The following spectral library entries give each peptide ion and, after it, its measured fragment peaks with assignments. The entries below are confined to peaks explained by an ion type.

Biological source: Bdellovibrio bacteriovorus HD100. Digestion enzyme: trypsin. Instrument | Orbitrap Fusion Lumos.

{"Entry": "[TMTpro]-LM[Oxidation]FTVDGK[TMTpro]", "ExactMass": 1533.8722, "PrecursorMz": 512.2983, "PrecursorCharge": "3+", "ions": [[120.0805, 0.41, "imm(F)"], [305.2135, 0.32, "tag ion"], [390.3032, 0.13, "a1"], [418.2979, 1.00, "b1"], [451.3193, 0.46, "y1"], [501.3361, 0.26, "b2-64"], [508.3408, 0.76, "y2"], [565.3324, 0.97, "b2"], [623.3677, 1.00, "y3"], [648.4027, 0.08, "b3-64"], [712.4004, 0.28, "b3"], [722.4302, 0.24, "y4"], [749.4518, 0.09, "b4-64"], [795.4388, 0.25, "b4-18"], [813.4526, 0.12, "b4"]]}
Posterior probability: 0.99

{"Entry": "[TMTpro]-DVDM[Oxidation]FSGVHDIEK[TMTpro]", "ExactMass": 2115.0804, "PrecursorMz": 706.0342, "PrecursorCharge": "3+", "ions": [[420.2437, 0.26, "b1"], [451.3210, 0.73, "y1"], [473.2702, 0.71, "y5^2"], [580.3635, 0.90, "y2"], [634.3380, 1.00, "b3"], [684.7033, 0.66, "parent-64^3"], [693.4478, 0.91, "y3"], [717.3743, 0.32, "b4-64"], [781.3737, 0.39, "b4"], [808.4788, 0.63, "y4"], [945.5358, 0.50, "y5"], [1008.4961, 0.31, "b7-64"], [1107.5674, 0.44, "b8-64"]]}
Posterior probability: 0.99

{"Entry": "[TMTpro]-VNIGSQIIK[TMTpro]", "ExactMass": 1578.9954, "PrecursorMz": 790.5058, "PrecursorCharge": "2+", "ions": [[305.2141, 0.29, "tag ion"], [376.2872, 0.34, "a1"], [404.2821, 0.62, "b1"], [451.3196, 1.00, "y1"], [490.3309, 0.09, "a2"], [518.3251, 0.53, "b2"], [564.4030, 0.49, "y2"], [603.4133, 0.20, "a3"], [631.4111, 0.34, "b3"], [677.4898, 0.24, "y3"], [688.4299, 0.13, "b4"], [775.4639, 0.16, "b5"], [892.5792, 0.11, "y5"], [903.5209, 0.50, "b6"], [949.5961, 0.54, "y6"], [1016.6010, 0.45, "b7"], [1129.6897, 0.36, "b8"], [1176.7283, 0.32, "y8"]]}
Posterior probability: 0.99

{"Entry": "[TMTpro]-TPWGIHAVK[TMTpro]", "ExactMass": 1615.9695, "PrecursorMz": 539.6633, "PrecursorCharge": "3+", "ions": [[110.0710, 0.84, "imm(H)"], [209.1027, 0.16, "HA internal"], [305.2135, 0.18, "tag ion"], [308.1706, 0.09, "GIH internal"], [341.1598, 0.13, "PWG internal"], [379.7450, 0.49, "y4^2"], [406.2612, 0.73, "b1"], [451.3188, 0.68, "y1"], [475.3194, 0.07, "a2"], [498.7818, 0.39, "b6^2"], [534.3010, 0.24, "b7^2"], [550.3871, 0.81, "y2"], [606.3620, 0.23, "y8^2"], [621.4240, 0.89, "y3"], [661.3973, 0.09, "a3"], [689.3937, 0.14, "b3"], [746.4138, 1.00, "b4"], [758.4821, 0.33, "y4"], [831.5034, 0.26, "a5"], [859.4976, 0.82, "b5"]]}
Posterior probability: 0.99

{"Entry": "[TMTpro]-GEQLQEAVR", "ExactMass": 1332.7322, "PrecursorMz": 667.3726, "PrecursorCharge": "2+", "ions": [[175.1189, 1.00, "y1"], [305.2139, 0.24, "tag ion"], [345.2237, 0.90, "y3"], [474.2682, 0.25, "y4"], [491.2792, 0.30, "b2"], [619.3362, 0.77, "b3"], [658.3644, 0.27, "parent-18^2"], [732.4199, 0.62, "b4"], [843.4684, 0.63, "y7"], [860.4757, 0.39, "b5"], [972.5104, 0.25, "y8"], [989.5210, 0.46, "b6"], [1060.5543, 0.38, "b7"]]}
Posterior probability: 0.99

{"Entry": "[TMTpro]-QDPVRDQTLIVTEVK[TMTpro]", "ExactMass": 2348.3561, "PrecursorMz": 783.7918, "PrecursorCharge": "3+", "ions": [[433.2722, 0.10, "b1"], [451.3190, 0.37, "y1"], [548.2984, 0.72, "b2"], [550.3873, 0.27, "y2"], [622.8311, 0.21, "b8^2"], [679.3713, 0.42, "b9^2"], [679.4328, 0.10, "y3"], [735.9144, 0.40, "b10^2"], [780.4795, 0.27, "y4"], [785.4468, 0.22, "b11^2"], [835.9729, 0.11, "b12^2"], [879.5455, 0.23, "y5"], [891.4861, 0.14, "b13-18^2"], [900.4958, 0.27, "b13^2"], [901.5369, 1.00, "y13^2"], [950.0247, 0.14, "b14^2"], [1799.9808, 0.11, "b13"]]}
Posterior probability: 0.99